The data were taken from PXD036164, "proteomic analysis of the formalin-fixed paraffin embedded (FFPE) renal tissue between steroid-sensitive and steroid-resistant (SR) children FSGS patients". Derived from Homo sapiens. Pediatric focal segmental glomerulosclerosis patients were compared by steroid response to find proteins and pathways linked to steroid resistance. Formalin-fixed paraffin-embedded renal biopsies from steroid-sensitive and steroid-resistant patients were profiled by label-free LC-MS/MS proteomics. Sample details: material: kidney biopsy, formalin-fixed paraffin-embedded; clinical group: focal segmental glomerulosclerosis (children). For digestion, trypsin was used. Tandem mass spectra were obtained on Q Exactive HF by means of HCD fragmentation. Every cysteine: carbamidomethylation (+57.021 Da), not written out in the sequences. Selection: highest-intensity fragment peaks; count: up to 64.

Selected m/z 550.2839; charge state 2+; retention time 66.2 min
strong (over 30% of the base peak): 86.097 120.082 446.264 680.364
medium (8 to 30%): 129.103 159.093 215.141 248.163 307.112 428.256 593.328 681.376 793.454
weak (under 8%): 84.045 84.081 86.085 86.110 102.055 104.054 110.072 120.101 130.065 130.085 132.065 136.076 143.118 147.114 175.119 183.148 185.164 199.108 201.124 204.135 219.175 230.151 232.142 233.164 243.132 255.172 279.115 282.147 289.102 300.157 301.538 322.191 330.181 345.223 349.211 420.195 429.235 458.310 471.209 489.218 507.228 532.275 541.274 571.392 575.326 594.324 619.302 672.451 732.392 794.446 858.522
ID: [+27.9949]-MFLSFPTTK
How sure: 85%
Other candidates: anything else 15%
Molecular formula: C52H78N10O14S
Error: +10.2 ppm
Intensity explained: 71%
Backbone bonds with an ion: 7 of 8
Peaks accounted for:
| m/z | ion |
|---|---|
| 120.082 | F immonium |
| 86.097 | L/I immonium |
| 446.264 | y4 |
| 680.364 | y6 |
| 307.112 | b2 |
| 793.454 | y7 |
| 593.328 | y5 |
| 248.163 | y2 |
| 129.103 | y1-18 |
| 428.256 | y4-18 |
| 147.114 | y1 |
| 289.102 | b2-18 |
| 489.218 | b4-18 |
| 84.081 | K-17 immonium |
| 104.054 | M immonium |
| 282.147 | internal-PTT-18 |
| 541.274 | precursor-18(2+) |
| 201.124 | internal-LS |
| 420.195 | b3 |
| 349.211 | y3 |
| 279.115 | a2 |
| 230.151 | y2-18 |
| 575.326 | y5-18 |
| 130.085 | y1-17 |
| 199.108 | internal-PT |
| 507.228 | b4 |
| 300.157 | internal-PTT |
| 429.235 | y4-17 |